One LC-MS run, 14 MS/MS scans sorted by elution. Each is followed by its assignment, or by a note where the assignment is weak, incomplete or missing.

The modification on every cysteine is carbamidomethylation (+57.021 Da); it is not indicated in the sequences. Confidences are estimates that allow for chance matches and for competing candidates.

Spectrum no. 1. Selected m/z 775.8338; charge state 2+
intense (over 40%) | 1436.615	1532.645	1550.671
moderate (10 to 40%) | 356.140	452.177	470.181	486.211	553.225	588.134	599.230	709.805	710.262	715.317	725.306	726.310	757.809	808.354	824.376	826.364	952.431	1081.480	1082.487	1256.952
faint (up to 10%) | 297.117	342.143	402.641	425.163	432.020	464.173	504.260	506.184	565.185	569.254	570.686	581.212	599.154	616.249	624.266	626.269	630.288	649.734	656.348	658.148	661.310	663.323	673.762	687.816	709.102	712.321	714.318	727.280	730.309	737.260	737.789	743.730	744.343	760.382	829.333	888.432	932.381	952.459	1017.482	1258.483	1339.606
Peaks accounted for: {"y_5": 624.266, "y_6": 725.306, "y_7": 824.376, "y_8": 952.431, "y_9": 1081.480, "y_12": 1436.615, "b_5": 470.181, "b_6": 599.230, "b_7": 727.280, "b_8": 826.364, "y_6-CH4SO": 661.310, "y_7-CH4SO": 760.382, "y_8-CH4SO": 888.432, "y_9-CH4SO": 1017.482, "y_12-H2O²⁺": 709.805, "b_5-H2O": 452.177, "b_6-H2O": 581.212, "b_7-NH3": 710.262, "b_8-H2O": 808.354, "y_9 isotope": 1082.487}
Best hit: GGPEEEQVTNTM[Oxidation]DK (prob. 0.90)
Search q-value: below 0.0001

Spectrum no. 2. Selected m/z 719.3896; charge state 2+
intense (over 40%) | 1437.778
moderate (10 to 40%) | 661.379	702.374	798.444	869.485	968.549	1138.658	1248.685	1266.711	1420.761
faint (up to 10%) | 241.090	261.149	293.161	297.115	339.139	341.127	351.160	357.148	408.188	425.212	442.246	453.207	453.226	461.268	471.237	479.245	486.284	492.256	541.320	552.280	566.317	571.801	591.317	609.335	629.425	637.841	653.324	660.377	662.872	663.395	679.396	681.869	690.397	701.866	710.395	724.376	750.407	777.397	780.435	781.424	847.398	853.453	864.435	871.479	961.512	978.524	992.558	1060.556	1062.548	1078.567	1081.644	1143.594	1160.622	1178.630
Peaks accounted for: {"y_4": 461.268, "y_6": 661.379, "y_7": 798.444, "y_8": 869.485, "y_9": 968.549, "y_10": 1081.644, "y_10²⁺": 541.320, "y_11": 1138.658, "y_12": 1266.711, "b_4": 357.148, "b_8": 777.397, "b_9": 864.435, "b_11": 1078.567, "y_7-H2O": 780.435, "y_7-NH3": 781.424, "y_12-H2O": 1248.685, "b_4-H2O": 339.139, "b_5-NH3": 453.207, "b_6-NH3": 552.280, "b_9-NH3": 847.398, "b_11-H2O": 1060.556, "b_12-NH3": 1160.622, "b_13-NH3²⁺": 637.841, "precursor-H2O²⁺": 710.395, "precursor": 1437.778}
Best hit: NGQGLVAHSLTVNK (prob. 0.99)
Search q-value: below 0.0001

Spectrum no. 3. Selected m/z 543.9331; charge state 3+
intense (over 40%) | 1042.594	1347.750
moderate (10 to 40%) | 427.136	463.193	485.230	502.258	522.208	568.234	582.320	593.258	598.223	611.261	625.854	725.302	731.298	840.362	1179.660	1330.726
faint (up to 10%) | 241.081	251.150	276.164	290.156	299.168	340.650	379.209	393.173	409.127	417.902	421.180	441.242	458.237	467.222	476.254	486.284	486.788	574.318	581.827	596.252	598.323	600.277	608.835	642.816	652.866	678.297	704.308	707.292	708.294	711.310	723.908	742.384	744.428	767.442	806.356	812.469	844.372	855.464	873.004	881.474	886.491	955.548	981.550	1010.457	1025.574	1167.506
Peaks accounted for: {"y_5": 574.318, "y_7": 744.428, "y_8": 881.474, "y_8²⁺": 441.242, "b_10²⁺": 593.258, "y_11-NH3²⁺": 642.816, "b_2-NH3": 241.081, "b_5-H2O": 568.234, "b_6-H2O": 731.298, "b_8-H2O²⁺": 463.193, "b_10-H2O": 1167.506}
Best hit: QEAQEYHGIENLAK (prob. 0.90)
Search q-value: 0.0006

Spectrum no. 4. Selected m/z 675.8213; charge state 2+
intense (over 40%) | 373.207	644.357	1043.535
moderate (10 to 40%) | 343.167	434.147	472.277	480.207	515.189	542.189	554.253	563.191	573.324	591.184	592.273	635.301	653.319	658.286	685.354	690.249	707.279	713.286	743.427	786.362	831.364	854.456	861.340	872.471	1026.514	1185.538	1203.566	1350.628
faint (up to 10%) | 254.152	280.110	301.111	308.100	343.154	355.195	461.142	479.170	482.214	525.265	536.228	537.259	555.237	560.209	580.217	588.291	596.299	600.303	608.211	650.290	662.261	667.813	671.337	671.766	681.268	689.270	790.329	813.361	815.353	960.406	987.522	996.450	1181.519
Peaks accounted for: {"y_3": 373.207, "y_4": 472.277, "y_5": 573.324, "y_6": 644.357, "y_7": 743.427, "y_8": 872.471, "y_10": 1043.535, "y_11": 1203.566, "b_4": 479.170, "b_5": 608.211, "b_6": 707.279, "y_3-H2O": 355.195, "y_8-H2O": 854.456, "y_10-NH3": 1026.514, "b_5-NH3": 591.184, "b_6-H2O": 689.270, "b_6-NH3": 690.249, "a_2": 280.110, "a_5": 580.217, "precursor": 1350.628, "CGNE internal": 461.142}
Best hit: FCGNEVATVPEK (prob. 0.99)
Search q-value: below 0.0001

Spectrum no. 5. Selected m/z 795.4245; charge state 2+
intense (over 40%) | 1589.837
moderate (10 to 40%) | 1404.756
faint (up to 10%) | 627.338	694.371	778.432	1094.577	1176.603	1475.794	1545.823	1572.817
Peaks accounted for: {"y_6": 778.432, "y_12": 1404.756, "y_13": 1475.794, "y_10-H2O": 1176.603, "y_12-NH3²⁺": 694.371, "precursor": 1589.837}
Best hit: NAPITLSDANYVRR (prob. 0.60); something else (prob. 0.40)

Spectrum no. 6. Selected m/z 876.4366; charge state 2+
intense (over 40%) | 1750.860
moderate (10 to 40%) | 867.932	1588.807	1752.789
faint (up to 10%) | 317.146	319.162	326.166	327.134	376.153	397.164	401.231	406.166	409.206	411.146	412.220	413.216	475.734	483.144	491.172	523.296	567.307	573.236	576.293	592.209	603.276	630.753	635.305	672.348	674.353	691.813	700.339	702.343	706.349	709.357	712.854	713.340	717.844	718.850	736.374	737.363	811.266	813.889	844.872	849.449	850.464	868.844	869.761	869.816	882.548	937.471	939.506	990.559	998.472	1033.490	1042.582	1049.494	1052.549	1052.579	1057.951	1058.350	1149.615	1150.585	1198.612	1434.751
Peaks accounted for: {"y_5": 635.305, "y_6": 736.374, "y_7": 849.449, "y_14": 1588.807, "b_3": 376.153, "b_5": 603.276, "b_6": 702.343, "y_9-NH3": 1033.490, "y_13-H2O²⁺": 737.363, "b_13-H2O²⁺": 712.854, "b_13-NH3²⁺": 713.340, "a_6": 674.353, "precursor-NH3²⁺": 867.932}
Best hit: YPDNLVNSLTTSHYK (prob. 0.99)
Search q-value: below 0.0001

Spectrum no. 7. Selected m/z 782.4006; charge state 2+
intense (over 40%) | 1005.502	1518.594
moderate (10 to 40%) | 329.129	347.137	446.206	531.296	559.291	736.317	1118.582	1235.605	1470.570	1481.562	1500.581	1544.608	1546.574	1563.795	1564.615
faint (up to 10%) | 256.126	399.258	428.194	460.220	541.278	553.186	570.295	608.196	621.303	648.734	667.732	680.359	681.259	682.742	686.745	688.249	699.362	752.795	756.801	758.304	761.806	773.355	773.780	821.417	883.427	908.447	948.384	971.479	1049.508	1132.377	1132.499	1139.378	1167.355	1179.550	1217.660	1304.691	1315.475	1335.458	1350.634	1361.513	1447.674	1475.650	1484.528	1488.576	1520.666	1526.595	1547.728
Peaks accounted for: {"y_5": 621.303, "y_7": 821.417, "y_8": 908.447, "y_9": 1005.502, "y_10": 1118.582, "y_11": 1217.660, "y_12": 1304.691, "b_3": 347.137, "b_4": 446.206, "b_5": 559.291, "y_13-NH3": 1447.674, "b_3-H2O": 329.129, "b_4-H2O": 428.194, "b_5-H2O": 541.278, "a_5": 531.296, "CSVL internal": 460.220}
Best hit: VCSVLPSSLSVQCK (prob. 0.99)
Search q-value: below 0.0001

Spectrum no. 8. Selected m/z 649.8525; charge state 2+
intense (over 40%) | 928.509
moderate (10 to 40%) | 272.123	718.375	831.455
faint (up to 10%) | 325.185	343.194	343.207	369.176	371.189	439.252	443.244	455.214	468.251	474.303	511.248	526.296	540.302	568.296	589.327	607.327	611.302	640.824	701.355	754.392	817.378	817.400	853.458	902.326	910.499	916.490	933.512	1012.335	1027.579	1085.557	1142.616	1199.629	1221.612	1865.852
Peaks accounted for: {"y_4": 474.303, "y_5": 589.327, "y_6": 718.375, "y_7": 831.455, "y_8": 928.509, "y_9": 1027.579, "y_10": 1142.616, "y_11": 1199.629, "b_3": 272.123, "b_4": 371.189, "b_5": 468.251, "y_3-H2O": 343.207, "y_6-NH3": 701.355, "y_8-H2O": 910.499, "a_4": 343.194, "GDVP internal": 369.176, "VPLE internal": 439.252, "PLED internal": 455.214, "PLEDI internal": 568.296}
Best hit: VGDVPLEDIVSR (prob. 0.99)
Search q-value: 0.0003

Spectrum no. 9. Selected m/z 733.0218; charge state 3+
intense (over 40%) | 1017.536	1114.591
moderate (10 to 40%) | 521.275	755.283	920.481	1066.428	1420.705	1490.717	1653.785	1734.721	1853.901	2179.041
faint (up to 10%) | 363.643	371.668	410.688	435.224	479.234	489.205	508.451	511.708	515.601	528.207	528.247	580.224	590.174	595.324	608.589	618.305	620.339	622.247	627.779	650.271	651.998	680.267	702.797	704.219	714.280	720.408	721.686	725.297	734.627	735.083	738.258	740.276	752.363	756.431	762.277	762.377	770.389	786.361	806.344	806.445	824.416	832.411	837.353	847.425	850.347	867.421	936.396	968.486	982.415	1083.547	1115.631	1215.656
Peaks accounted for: {"y_4": 521.275, "y_5": 620.339, "y_7": 806.445, "y_8": 920.481, "y_9": 1017.536, "y_10": 1114.591, "y_11": 1215.656, "b_6": 755.283, "b_8": 982.415, "y_14-NH3²⁺": 770.389, "b_6-NH3": 738.258, "b_7-H2O": 850.347, "b_9-NH3": 1066.428}
Best hit: FTMM[Oxidation]NNLNTPPNSVVCLTK (prob. 0.60); FTM[Oxidation]MNNLNTPPNSVVCLTK (prob. 0.30)
The fragments leave the site open.

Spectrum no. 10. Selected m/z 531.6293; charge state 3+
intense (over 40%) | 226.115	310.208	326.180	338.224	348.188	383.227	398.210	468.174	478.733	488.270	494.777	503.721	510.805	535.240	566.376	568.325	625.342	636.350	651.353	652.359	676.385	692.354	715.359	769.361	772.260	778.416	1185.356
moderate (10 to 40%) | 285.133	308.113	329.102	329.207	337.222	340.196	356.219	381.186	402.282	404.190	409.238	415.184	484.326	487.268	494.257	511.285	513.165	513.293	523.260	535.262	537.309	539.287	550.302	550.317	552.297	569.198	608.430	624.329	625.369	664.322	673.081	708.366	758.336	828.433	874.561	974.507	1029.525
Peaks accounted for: {"y_3": 398.210, "y_5": 568.325, "y_6": 715.359, "y_7": 828.433, "y_3-NH3": 381.186, "y_6-CH4SO": 651.353}
Best hit: IPQLIAEIM[Oxidation]GLHNK (prob. 0.90)
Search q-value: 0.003

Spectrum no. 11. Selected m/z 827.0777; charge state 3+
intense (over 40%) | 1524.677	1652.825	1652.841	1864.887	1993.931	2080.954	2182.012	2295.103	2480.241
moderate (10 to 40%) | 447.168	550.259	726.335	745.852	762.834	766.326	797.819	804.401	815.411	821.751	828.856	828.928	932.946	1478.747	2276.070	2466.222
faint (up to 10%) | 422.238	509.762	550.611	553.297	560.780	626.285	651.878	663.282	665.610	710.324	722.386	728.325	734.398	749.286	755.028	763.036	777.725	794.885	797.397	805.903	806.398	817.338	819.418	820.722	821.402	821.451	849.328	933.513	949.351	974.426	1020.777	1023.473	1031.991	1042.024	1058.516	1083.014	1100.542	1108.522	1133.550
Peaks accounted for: {"y_13": 1478.747, "y_14²⁺": 804.401, "y_16": 1864.887, "y_16²⁺": 932.946, "y_17": 1993.931, "y_18": 2080.954, "y_19": 2182.012, "y_20": 2295.103, "y_18-H2O²⁺": 1031.991, "b_20-H2O²⁺": 1108.522, "precursor-NH3³⁺": 821.402, "TSEE internal": 447.168}
Best hit: AILTSEEQEDFEAIRGDDITVK (prob. 0.90)
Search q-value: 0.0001

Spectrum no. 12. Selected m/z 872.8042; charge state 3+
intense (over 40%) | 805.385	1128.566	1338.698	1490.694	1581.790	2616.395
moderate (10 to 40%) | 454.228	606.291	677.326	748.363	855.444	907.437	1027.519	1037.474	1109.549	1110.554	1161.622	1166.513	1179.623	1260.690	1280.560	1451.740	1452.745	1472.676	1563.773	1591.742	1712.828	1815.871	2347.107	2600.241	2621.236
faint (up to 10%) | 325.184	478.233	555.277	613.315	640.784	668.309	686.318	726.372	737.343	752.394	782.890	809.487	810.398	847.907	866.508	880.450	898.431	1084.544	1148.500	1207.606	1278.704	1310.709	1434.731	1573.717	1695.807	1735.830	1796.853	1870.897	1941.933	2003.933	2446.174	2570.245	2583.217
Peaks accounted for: {"y_7": 855.444, "y_9": 1128.566, "y_11": 1338.698, "b_7": 809.487, "b_8": 866.508, "b_12": 1278.704, "y_5-NH3": 613.315, "b_11-H2O": 1161.622, "b_12-H2O": 1260.690, "precursor": 2616.395}
Best hit: LREPVTLGPDTVPICLPQQHFAK (prob. 0.90)
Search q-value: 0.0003
Likely interfering peptide: ATVTELHQFTPLNEMTGAAQMEAK (3+), giving y_4 478.233, y_5 606.291, y_6 677.326, y_7 748.363, b_7 752.394, y_8 805.385, b_8 880.450, b_9 1027.519, y_10 1037.474, y_11 1166.513, y_12 1280.560, b_13 1452.745, y_14 1490.694, b_14 1581.790, y_15 1591.742, b_15 1712.828, b_17 1870.897, b_18 1941.933, y_18 2003.933, y_21 2347.107, y_22 2446.174

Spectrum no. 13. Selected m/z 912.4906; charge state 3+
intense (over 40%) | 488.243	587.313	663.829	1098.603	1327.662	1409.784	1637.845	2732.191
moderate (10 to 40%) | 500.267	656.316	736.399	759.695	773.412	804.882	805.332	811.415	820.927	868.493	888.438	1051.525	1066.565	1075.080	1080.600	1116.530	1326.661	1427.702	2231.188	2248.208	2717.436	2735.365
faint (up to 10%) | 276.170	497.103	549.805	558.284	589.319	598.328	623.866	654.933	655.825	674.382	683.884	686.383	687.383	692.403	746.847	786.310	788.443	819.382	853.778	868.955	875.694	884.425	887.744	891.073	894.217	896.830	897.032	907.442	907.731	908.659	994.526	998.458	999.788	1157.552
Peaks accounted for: {"y_2": 276.170, "y_4": 488.243, "y_5": 587.313, "y_6": 686.383, "y_7": 773.412, "y_8": 888.438, "y_10": 1116.530, "y_12": 1326.661, "y_12²⁺": 663.829, "y_13": 1427.702, "y_15": 1637.845, "y_16²⁺": 868.955, "b_9²⁺": 500.267, "b_10": 1098.603, "b_10²⁺": 549.805, "b_11²⁺": 598.328, "b_13": 1409.784, "b_20²⁺": 1075.080, "b_21": 2248.208, "b_10-H2O": 1080.600, "b_11-H2O²⁺": 589.319, "b_20-NH3²⁺": 1066.565, "b_21-NH3": 2231.188}
Best hit: TEVTKPLETVPLTPLNNDSVVPDTR (prob. 0.50); TEVTKPLETVPLTPINNDSVVPDTR (prob. 0.50)
I/L variants: identical fragment masses.

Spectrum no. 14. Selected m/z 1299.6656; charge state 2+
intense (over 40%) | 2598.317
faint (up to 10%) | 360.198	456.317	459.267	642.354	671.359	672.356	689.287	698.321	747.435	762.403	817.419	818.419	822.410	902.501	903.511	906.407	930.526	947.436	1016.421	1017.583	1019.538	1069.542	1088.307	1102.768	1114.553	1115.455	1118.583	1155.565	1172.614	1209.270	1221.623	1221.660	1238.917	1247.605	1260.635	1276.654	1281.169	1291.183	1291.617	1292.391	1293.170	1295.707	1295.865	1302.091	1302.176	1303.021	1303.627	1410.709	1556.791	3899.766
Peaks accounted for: {"y_3": 360.198, "y_4": 459.267, "y_11": 1221.623, "b_7": 817.419, "b_10": 1118.583, "b_12": 1276.654, "precursor": 2598.317}
Best hit: GLEWIAFISTASTPISYSQSVQGR (prob. 0.90)
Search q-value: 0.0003

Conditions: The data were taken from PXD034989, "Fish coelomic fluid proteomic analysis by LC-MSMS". The peptides result from digestion with trypsin. Which instrument? timsTOF Pro.